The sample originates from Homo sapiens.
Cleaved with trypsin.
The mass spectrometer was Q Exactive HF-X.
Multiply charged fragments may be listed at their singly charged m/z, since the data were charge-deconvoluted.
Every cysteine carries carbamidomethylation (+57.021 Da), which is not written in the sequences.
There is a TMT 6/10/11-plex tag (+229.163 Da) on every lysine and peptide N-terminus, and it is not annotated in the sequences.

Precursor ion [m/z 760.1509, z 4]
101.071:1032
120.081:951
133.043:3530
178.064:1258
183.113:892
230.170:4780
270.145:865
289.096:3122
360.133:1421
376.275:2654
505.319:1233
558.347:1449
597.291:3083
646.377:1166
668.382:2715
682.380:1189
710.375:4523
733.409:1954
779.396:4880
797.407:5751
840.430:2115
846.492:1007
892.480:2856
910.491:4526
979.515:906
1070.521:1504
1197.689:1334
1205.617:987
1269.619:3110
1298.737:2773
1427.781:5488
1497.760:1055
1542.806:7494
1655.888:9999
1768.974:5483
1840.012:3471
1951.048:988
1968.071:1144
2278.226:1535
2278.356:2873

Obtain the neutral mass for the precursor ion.
The value is 3036.574 Da, the product of (m/z − 1.00728) and 4.

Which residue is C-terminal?
Lysine (K)

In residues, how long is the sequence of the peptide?
Residues: 20.

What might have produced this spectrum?
1. M(ox)YGISLCQAILDETKGDYEK (99%)

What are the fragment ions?
  376.275 y1
  505.319 y2
  668.382 y3
  840.430 y5
  1197.689 y6
  1298.737 y7
  1427.781 y8
  1542.806 y9
  1655.888 y10
  1768.974 y11
  1840.012 y12
  1968.071 y13
  597.291 b3
  710.375 b4
  797.407 b5
  910.491 b6
  1070.521 b7
  1269.619 b9
  1951.048 y13-NH3
  646.377 b4-CH4SO
  733.409 b5-CH4SO
  779.396 b5-H2O
  846.492 b6-CH4SO
  892.480 b6-H2O
  1205.617 b9-CH4SO
  682.380 a4
  289.096 int(CQ)
  360.133 int(CQA)
  101.071 imm Q
  133.043 imm C(cam)
  230.170 cleaved tag

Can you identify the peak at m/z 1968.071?
Assignment for m/z 1968.071: y13, i.e. the last 13 residues (QAILDETKGDYEK), charge 1+.

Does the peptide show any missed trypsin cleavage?
The missed-cleavage count is 1, with no cut after K15.

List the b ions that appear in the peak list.
b3, b4, b5, b6, b7 and b9.

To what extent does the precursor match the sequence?
Theoretical m/z 760.1512; mass error -0.4 ppm.